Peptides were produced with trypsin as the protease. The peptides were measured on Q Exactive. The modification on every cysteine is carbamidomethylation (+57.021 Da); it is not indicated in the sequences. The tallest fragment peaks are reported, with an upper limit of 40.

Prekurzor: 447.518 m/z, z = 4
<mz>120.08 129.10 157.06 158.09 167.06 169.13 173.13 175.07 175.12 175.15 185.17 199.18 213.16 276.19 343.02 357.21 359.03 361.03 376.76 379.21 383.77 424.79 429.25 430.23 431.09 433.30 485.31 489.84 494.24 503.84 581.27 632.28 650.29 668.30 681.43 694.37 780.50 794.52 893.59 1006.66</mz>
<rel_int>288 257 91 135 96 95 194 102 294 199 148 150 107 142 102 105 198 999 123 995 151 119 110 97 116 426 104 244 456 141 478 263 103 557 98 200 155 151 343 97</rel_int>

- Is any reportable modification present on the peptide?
  Nope.

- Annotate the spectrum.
  120.08 F immonium | 157.06 internal-SS-18 | 158.09 y1-17 | 175.07 internal-SS | 175.12 y1 | 185.17 internal-VL-28 | 213.16 internal-VL | 357.21 b3 | 379.21 y3 | 485.31 b4 | 494.24 y4 | 503.84 b9^2+ | 581.27 y5 | 650.29 y6-18 | 668.30 y6 | 681.43 b6 | 780.50 b7 | 893.59 b8 | 1006.66 b9

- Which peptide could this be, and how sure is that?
  1) KLDKPVVLLISSDGFR 99%

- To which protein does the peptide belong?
  Alkaline-phosphatase-like family protein (At4g29680, Q9SU83), residues 103 to 118 (other genes whose proteins hold it: 1).